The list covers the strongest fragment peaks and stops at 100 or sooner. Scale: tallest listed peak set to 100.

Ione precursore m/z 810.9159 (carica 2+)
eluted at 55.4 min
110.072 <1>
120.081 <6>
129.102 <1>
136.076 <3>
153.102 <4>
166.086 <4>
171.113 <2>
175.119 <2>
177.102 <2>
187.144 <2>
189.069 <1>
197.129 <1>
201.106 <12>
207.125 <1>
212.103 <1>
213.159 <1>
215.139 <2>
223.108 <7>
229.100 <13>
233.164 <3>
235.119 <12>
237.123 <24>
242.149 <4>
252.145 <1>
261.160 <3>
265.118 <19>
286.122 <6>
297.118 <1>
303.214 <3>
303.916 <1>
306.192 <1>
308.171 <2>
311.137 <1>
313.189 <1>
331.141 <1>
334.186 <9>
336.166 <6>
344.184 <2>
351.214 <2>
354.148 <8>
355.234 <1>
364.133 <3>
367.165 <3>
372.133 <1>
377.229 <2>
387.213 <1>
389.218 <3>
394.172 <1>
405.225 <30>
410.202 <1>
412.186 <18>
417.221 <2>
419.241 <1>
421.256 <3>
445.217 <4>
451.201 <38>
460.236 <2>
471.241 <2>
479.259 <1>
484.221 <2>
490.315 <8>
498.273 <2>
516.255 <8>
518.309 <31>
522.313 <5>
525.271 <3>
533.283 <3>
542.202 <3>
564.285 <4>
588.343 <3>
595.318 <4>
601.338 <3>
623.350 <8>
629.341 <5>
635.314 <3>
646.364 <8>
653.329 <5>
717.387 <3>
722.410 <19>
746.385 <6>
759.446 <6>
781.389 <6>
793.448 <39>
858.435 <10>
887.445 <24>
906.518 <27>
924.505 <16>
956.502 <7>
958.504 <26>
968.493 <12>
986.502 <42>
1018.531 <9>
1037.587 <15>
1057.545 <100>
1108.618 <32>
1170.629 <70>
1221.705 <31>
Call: TYFLQPHVAIPMGF
Conf.: 99%
Elemental formula: C79H113N17O18S; Intensity explained: 58%; Cleavages seen: 11 of 13; Observed mass: 1619.817 Da; Termini: one end was not made by the enzyme; Order not fixed by the main ion series: T1-Y2, P6-H7
Annotation: 1057.545 b9 | 1170.629 b10 | 986.502 b8 | 451.201 y4 | 518.309 int(PHVAI) | 405.225 int(PHVA) | 237.123 a2 | 887.445 b7 | 265.118 b2 | 412.186 b3 | 229.100 int(PM) | 235.119 int(PH) | 201.106 int(PM-CO) | 968.493 y9 | 334.186 int(PHV) | 354.148 y3 | 223.108 y2 | 120.081 imm(F) | 286.122 int(PMG) | 653.329 b5 | 166.086 y1 | 242.149 int(LQ) | 564.285 y5 | 525.271 b4 | 421.256 int(HVAI) | 261.160 int(FL) | 389.218 int(FLQ) | 136.076 imm(Y) | 233.164 int(FL-CO) | 171.113 int(VA) | 308.171 int(HVA) | 189.069 int(MG) | 110.072 imm(H) | 311.137 int(YF) | 207.125 int(PH-CO) | 394.172 b3-H2O

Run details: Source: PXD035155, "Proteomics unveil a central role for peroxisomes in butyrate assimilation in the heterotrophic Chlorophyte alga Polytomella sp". Biological source: Polytomella sp. SAG 198.80. Experimental condition: strain: SAG 198.80; material: cells; medium: HAP medium with acetate (1 gC/L); time: exponential growth phase. Proteins were subjected to digestion with trypsin. Analysis was carried out on Q Exactive HF.